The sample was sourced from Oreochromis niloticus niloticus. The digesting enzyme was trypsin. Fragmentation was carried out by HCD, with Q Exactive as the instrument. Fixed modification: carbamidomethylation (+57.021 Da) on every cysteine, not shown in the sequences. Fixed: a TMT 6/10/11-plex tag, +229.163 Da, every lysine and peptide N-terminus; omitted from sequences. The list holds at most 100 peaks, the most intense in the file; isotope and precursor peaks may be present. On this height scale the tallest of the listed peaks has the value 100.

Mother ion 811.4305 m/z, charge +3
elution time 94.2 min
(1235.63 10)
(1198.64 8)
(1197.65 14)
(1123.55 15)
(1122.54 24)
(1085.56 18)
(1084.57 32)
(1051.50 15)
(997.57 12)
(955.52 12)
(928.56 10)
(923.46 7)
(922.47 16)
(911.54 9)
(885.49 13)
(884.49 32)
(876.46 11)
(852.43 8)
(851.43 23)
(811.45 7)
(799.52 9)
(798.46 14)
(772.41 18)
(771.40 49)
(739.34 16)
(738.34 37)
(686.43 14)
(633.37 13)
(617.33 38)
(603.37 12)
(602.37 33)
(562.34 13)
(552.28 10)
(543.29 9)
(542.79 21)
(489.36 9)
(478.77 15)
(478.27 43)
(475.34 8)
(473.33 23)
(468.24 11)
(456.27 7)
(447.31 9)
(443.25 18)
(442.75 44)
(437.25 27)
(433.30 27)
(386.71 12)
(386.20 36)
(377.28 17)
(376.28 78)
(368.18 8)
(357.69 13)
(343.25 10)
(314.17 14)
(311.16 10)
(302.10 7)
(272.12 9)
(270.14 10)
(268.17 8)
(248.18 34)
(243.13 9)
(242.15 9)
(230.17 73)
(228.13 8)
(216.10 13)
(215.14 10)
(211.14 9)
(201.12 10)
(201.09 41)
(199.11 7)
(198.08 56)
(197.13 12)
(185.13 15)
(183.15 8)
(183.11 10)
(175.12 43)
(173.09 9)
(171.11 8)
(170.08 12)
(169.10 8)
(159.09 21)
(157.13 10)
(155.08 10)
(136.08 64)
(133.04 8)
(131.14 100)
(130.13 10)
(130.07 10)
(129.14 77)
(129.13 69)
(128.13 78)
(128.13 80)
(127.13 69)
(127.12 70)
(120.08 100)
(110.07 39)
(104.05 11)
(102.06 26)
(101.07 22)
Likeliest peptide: LCNPGLAELIAEAIGEDYVR (prob. 99%)
Modifications: only the fixed ones
Chemical formula: C104[13C]4H175N26[15N]O34S
Calculated mass: 2431.2620 Da
Share of listed intensity explained: 54%
Bonds covered: 15 of 19
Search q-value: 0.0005
Protein: Alpha-1,4 glucan phosphorylase (PYGL, A0A669BSK7)
Measured neutral mass: 2431.270 Da
Ion assignments: 131.14 (reporter), 128.13 (reporter), 128.13 (reporter), 129.14 (reporter), 230.17 (whole tag), 127.12 (reporter), 129.13 (reporter), 127.13 (reporter), 136.08 (immonium Y), 771.40 (b5), 175.12 (y1), 617.33 (b3), 738.34 (y6), 884.49 (b6), 1084.57 (b8), 437.25 (y3), 102.06 (immonium E), 1122.54 (y10), 851.43 (y7), 1085.56 (b8 iso1), 772.41 (b5 iso1), 922.47 (y8), 739.34 (y6 iso1), 1051.50 (y9), 1123.55 (y10 iso1), 1197.65 (b9), 314.17 (int. LAE), 885.49 (b6 iso1), 955.52 (b7), 468.24 (int. PGLAE), 343.25 (b1), 1235.63 (y11), 130.13 (reporter), 552.28 (y4), 242.15 (int. GLA), 272.12 (int. AEA), 133.04 (immonium C(cam)), 1198.64 (b9 iso1), 268.17 (int. PGL), 852.43 (y7 iso1), 302.10 (int. GED)